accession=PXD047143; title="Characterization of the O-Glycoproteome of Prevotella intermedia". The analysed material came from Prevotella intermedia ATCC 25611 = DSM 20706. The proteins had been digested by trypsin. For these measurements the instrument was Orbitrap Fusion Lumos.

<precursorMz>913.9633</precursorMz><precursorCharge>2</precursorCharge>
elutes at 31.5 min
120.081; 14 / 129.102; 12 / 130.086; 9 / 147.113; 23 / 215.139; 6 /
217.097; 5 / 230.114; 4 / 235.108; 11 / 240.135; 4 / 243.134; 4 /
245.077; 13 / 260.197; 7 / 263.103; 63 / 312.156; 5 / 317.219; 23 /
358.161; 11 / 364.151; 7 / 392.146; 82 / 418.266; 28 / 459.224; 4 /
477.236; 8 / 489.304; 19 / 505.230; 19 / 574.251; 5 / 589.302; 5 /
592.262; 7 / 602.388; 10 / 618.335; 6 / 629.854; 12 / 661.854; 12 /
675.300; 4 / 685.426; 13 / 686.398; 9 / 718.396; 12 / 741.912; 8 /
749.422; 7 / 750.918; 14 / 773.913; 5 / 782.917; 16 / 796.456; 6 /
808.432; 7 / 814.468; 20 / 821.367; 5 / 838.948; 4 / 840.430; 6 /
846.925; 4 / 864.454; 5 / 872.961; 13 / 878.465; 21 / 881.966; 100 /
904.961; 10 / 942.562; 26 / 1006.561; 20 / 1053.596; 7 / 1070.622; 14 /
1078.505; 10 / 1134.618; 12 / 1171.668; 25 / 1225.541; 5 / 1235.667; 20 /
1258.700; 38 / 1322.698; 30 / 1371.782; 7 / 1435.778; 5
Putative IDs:
#1 FDELSTQKEM[Oxidation]LATGIK (firm, 99%)
PTMs: oxidation on M10
Source protein: ATP synthase subunit beta (atpD, A0A0H5B424)
Residues: 126-141
Taxon: Prevotella intermedia
Observed mass: 1825.912 Da
Annotated peaks: 120.08 (imm F), 129.10 (y1-H2O), 130.09 (y1-NH3), 147.11 (y1), 215.14 (internal EL-CO), 230.11 (internal TQ), 235.11 (a2), 243.13 (internal EL), 245.08 (internal DE), 260.20 (y2), 263.10 (b2), 317.22 (y3), 358.16 (internal DEL), 364.15 (a3), 392.15 (b3), 418.27 (y4), 477.24 (a4), 489.30 (y5), 505.23 (b4), 574.25 (b5-H2O), 592.26 (b5), 602.39 (y6), 618.34 (y11++), 629.85 (y12-CH4SO++), 661.85 (y12++), 675.30 (b6-H2O), 685.43 (y7-CH4SO), 686.40 (y13-CH4SO++), 718.40 (y13++), 749.42 (y7), 750.92 (y14-CH4SO++), 773.91 (y14-H2O++), 782.92 (y14++), 808.43 (y15-CH4SO++), 814.47 (y8-CH4SO), 821.37 (b7), 840.43 (y15++), 878.47 (y8), 881.97 (precursor-CH4SO++), 904.96 (precursor-H2O++), 942.56 (y9-CH4SO), 1006.56 (y9), 1070.62 (y10-CH4SO), 1078.51 (b9), 1134.62 (y10), 1171.67 (y11-CH4SO), 1225.54 (b10), 1235.67 (y11), 1258.70 (y12-CH4SO), 1322.70 (y12), 1371.78 (y13-CH4SO), 1435.78 (y13)